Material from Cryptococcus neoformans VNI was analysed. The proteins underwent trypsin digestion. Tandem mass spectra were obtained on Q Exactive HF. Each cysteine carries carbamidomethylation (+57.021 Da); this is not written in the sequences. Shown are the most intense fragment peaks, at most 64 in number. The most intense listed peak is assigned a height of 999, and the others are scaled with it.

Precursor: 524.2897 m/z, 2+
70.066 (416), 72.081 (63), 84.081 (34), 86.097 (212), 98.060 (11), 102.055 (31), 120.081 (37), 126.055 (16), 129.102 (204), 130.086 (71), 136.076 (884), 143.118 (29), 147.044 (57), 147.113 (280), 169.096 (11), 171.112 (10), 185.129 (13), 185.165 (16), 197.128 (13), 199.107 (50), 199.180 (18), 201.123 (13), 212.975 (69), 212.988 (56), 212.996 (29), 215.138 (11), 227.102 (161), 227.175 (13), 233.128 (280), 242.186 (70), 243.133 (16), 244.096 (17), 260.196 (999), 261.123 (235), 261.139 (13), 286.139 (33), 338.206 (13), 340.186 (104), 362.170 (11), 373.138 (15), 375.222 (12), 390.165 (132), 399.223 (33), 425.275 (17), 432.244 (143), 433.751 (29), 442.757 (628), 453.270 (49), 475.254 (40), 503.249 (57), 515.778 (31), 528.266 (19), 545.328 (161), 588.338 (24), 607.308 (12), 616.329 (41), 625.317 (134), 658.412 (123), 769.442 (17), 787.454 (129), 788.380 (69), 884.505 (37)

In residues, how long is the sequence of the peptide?
9 residues long.

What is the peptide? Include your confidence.
1. YPELLGDIK | near certain

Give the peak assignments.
{"70.066": "immonium P", "84.081": "immonium K-17", "86.097": "immonium L/I", "102.055": "immonium E", "129.102": "y1-18", "130.086": "y1-17", "136.076": "immonium Y", "143.118": "internal LG-28", "147.113": "y1", "171.112": "internal LG", "199.107": "internal PE-28", "199.180": "internal LL-28", "215.138": "internal EL-28", "227.102": "internal PE", "227.175": "internal LL", "233.128": "a2", "242.186": "y2-18", "243.133": "internal EL", "260.196": "y2", "261.123": "b2", "286.139": "internal LGD", "340.186": "internal PEL", "362.170": "a3", "375.222": "y3", "390.165": "b3", "399.223": "internal LLGD", "432.244": "y4", "433.751": "y8-18^2", "442.757": "y8^2", "453.270": "internal PELL", "475.254": "a4", "503.249": "b4", "515.778": "p-17^2", "545.328": "y5", "588.338": "a5", "616.329": "b5", "625.317": "internal PELLGD", "658.412": "y6", "769.442": "y7-18", "787.454": "y7", "788.380": "b7", "884.505": "y8"}